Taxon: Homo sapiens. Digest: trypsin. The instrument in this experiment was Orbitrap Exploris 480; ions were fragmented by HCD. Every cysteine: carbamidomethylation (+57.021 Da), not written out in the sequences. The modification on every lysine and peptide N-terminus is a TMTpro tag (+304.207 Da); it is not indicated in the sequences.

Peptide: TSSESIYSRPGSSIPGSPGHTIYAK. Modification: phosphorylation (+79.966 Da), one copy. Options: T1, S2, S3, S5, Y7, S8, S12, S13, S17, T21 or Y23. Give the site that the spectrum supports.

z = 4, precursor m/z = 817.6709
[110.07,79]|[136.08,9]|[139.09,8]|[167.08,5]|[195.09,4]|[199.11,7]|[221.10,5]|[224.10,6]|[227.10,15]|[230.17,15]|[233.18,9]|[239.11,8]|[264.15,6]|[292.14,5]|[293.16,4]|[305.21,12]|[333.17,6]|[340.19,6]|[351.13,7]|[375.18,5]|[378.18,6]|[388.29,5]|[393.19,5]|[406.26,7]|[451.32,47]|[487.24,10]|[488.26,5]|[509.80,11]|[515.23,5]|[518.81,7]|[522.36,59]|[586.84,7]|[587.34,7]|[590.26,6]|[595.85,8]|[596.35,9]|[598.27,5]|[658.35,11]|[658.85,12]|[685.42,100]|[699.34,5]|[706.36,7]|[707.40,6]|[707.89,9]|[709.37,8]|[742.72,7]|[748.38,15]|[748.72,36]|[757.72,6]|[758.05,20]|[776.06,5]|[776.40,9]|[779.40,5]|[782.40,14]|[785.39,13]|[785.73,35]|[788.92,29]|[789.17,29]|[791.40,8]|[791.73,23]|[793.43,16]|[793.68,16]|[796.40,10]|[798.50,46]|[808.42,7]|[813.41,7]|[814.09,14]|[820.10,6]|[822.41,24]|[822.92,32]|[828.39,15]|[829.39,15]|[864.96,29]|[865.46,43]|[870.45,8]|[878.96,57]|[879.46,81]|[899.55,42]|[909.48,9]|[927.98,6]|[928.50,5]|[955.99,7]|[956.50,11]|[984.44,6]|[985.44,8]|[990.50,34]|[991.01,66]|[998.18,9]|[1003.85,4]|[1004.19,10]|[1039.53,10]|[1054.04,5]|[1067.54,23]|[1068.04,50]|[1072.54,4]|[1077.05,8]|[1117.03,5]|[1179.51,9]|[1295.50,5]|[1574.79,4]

The modified site is S17, giving TSSESIYSRPGSSIPGS(ph)PGHTIYAK. S17, not S13, is consistent with b13 2+ at 822.41, b14 2+ at 878.96 and b16 2+ at 955.99. Ion evidence (y6 2+ at 518.81, y8 2+ at 595.85 and y5 at 899.55) fits S17, not T21. b13 2+ at 822.41, b14 2+ at 878.96 and b16 2+ at 955.99: consistent with S17, not with S12.

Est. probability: 0.99
Fragment ions: imm H = 110.07; imm Y = 136.08; internal GH = 195.09; internal HT-H2O = 221.10; internal HT = 239.11; internal PGH = 292.14; intact tag = 305.21; internal PGHT = 393.19; b1 = 406.26; y1 = 451.32; y6-H2O 2+ = 509.80; y6 2+ = 518.81; y2 = 522.36; y8-H2O 2+ = 586.84; y8-H2O 2+ M+1 = 587.34; y8 2+ = 595.85; y8 2+ M+1 = 596.35; b9 2+ = 658.35; b9 2+ M+1 = 658.85; y3 = 685.42; y10-NH3 2+ = 699.34; y11-H3PO4 2+ = 707.40; y11-H3PO4 2+ M+1 = 707.89; b4 = 709.37; b5 = 796.40; y4 = 798.50; precursor-NH3 4+ = 813.41; b13 2+ = 822.41; b13 2+ M+1 = 822.92; b14 2+ = 878.96; b14 2+ M+1 = 879.46; y5 = 899.55; b6 = 909.48; b16 2+ = 955.99; b16 2+ M+1 = 956.50; b17-H3PO4 2+ = 990.50; b17-H3PO4 2+ M+1 = 991.01; b19-H3PO4 2+ = 1067.54; b19-H3PO4 2+ M+1 = 1068.04; b7 = 1072.54